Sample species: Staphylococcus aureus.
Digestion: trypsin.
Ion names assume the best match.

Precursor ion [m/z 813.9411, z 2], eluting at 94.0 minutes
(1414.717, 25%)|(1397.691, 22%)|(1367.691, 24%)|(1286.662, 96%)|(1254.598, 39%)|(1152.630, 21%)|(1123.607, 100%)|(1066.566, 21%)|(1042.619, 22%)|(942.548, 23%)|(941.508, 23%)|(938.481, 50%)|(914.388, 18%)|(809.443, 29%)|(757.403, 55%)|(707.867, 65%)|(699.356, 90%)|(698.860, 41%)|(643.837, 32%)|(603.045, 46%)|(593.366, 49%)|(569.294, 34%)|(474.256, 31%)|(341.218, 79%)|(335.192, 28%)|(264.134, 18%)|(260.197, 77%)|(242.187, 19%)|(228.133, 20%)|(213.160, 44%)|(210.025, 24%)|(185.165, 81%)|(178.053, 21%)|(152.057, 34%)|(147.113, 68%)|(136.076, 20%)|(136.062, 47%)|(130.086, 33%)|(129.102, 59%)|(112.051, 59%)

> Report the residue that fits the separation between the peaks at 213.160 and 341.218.
Difference 128.058, in line with glutamine (Q) (residue mass 128.059).

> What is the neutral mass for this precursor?
By the relation M = (m/z − 1.00728) × 2, M is 1625.868 Da.

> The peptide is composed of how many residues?
A total of 14 residues.

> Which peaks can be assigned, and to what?
y1 147.113
y2 260.197
y5 593.366
y7 809.443
y8 938.481
y9 1066.566
y10 1123.607
y11 1286.662
y11++ 643.837
y12 1414.717
y12++ 707.867
y13++ 757.403
b2 213.160
b3 341.218
b11 1254.598
b12 1367.691
y1-H2O 129.102
y1-NH3 130.086
y2-H2O 242.187
y12-NH3 1397.691
y12-H2O++ 698.860
y12-NH3++ 699.356
a2 185.165
int. VQ 228.133
imm(Y) 136.076

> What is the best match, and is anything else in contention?
IVQYGKETDGYILK
Est. probability: 99%
Other contenders: nothing close

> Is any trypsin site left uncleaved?
1, on the C-terminal side of K6.